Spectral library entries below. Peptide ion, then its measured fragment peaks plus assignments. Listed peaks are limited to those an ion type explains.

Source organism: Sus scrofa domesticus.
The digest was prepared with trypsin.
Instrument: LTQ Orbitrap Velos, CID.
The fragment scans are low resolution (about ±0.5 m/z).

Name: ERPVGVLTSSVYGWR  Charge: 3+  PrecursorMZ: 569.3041
757.5 : 14 = b14-H2O(2+)
751.5 : 22 = b7
680.5 : 11 = y5
673.8 : 13 = b13(2+)
645.3 : 62 = b12(2+)
638.5 : 8 = b6
582.4 : 28 = y4 13C
581.3 : 100 = y4
513.9 : 12 = b10(2+)
505.0 : 31 = b10-H2O(2+)
470.5 : 6 = b9(2+)
426.9 : 28 = b8(2+)
419.3 : 23 = y3 13C
418.3 : 68 = y3
361.3 : 14 = y2
Reliability: high

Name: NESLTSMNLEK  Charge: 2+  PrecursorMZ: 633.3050
1023.5 : 22 = y9 13C
1022.5 : 100 = y9
935.5 : 10 = y8
823.6 : 13 = y7 13C
822.5 : 46 = y7
721.3 : 56 = y6
545.2 : 19 = b5
527.3 : 10 = b5-H2O
503.3 : 26 = y4
426.3 : 7 = b4-H2O
389.3 : 14 = y3
331.1 : 10 = b3
313.2 : 16 = b3-H2O
276.3 : 11 = y2
244.1 : 27 = b2
226.0 : 23 = b2-H2O
216.0 : 8 = a2
Reliability: high

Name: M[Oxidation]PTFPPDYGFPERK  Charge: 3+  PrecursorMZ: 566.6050
1004.6 : 9 = b9-H2O
802.5 : 17 = b7
784.5 : 5 = b7-H2O
727.6 : 32 = y12(2+)
718.6 : 24 = y12-H2O(2+)
677.1 : 24 = y11(2+)
603.6 : 100 = y10(2+)
590.4 : 5 = b5
530.4 : 18 = y4 13C
529.3 : 95 = y4
511.4 : 10 = y4-H2O
449.1 : 37 = y7(2+)
303.3 : 9 = y2
245.2 : 9 = b2
Reliability: high

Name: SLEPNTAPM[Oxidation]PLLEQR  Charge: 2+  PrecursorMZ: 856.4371
1382.8 : 7 = y12
1280.7 : 4 = b12
1263.7 : 2 = b12-NH3
1171.8 : 5 = y10
1167.7 : 3 = b11
1071.7 : 9 = y9 13C
1070.7 : 16 = y9
1000.6 : 33 = y8 13C
999.6 : 100 = y8
958.5 : 3 = b9 13C
957.6 : 7 = b9
940.5 : 2 = b9-NH3
755.5 : 22 = y6
713.4 : 10 = b7
697.4 : 5 = b7-NH3 13C
696.3 : 11 = b7-NH3
695.4 : 10 = b7-H2O
692.0 : 68 = y12(2+)
683.0 : 24 = y12-H2O(2+)
642.4 : 5 = b6
545.3 : 10 = y4
500.4 : 4 = y8(2+)
432.2 : 7 = y3
303.2 : 5 = y2
Reliability: high

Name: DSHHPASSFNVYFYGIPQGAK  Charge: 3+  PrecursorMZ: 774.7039
1342.8 : 5 = b12
1179.7 : 14 = b11
1144.7 : 20 = y10 13C
1143.6 : 25 = y10
992.0 : 8 = y18(2+)
981.6 : 22 = y9 13C
980.7 : 40 = y9
912.0 : 33 = b16(2+)
903.0 : 12 = b16-H2O(2+)
855.6 : 48 = b15(2+)
833.6 : 25 = y8
827.0 : 50 = b14(2+)
791.4 : 7 = a8
745.3 : 47 = b13(2+)
670.5 : 51 = y7
590.4 : 100 = b11(2+)
581.5 : 11 = b11-H2O(2+)
540.8 : 50 = b10(2+)
500.3 : 36 = y5
Reliability: high